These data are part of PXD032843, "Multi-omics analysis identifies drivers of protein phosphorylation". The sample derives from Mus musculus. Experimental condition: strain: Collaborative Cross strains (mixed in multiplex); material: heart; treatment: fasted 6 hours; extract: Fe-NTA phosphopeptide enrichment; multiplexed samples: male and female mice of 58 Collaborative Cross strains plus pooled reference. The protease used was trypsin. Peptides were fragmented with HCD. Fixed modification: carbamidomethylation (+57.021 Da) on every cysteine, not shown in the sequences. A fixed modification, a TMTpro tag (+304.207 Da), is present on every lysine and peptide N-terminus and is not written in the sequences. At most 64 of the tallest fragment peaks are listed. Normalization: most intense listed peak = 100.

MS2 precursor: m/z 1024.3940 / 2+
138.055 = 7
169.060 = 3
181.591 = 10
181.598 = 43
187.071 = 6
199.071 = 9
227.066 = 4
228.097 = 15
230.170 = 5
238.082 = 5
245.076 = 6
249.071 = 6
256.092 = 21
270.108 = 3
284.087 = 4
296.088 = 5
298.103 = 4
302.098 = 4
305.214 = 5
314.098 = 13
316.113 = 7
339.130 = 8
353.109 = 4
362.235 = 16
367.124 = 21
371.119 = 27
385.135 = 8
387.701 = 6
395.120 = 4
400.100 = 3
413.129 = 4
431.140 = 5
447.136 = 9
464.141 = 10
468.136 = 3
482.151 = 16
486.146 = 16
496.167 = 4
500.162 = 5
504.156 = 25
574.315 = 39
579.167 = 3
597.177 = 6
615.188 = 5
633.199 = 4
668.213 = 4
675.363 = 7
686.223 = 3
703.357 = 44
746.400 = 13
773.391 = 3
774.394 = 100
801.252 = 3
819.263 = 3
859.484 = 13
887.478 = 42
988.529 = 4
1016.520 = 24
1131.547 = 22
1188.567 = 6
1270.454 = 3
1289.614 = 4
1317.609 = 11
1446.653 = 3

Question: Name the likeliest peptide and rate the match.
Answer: {"GPDEAIEDGEEGS(ph)EDD": "near certain"}

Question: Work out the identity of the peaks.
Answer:
- GE-H2O internal, 169.060
- GE internal, 187.071
- DE-H2O internal, 227.066
- DE internal, 245.076
- y2, 249.071
- EDG-H2O internal, 284.087
- DEA-H2O internal, 298.103
- EDG internal, 302.098
- tag ion, 305.214
- DEA internal, 316.113
- b1, 362.235
- EDGE internal, 431.140
- y4-H3PO4, 447.136
- y5-H3PO4, 504.156
- b3, 574.315
- y6-H3PO4, 633.199
- a4, 675.363
- b4, 703.357
- a5, 746.400
- b5, 774.394
- y8-H3PO4, 819.263
- a6, 859.484
- b6, 887.478
- a7, 988.529
- b7, 1016.520
- b8, 1131.547
- b9, 1188.567
- a10, 1289.614
- b10, 1317.609
- b11, 1446.653

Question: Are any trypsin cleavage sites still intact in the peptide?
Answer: None.

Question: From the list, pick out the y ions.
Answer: y2.

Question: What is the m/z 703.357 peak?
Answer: m/z 703.357 is due to b4, that is, the first 4 residues (GPDE), charge 1+.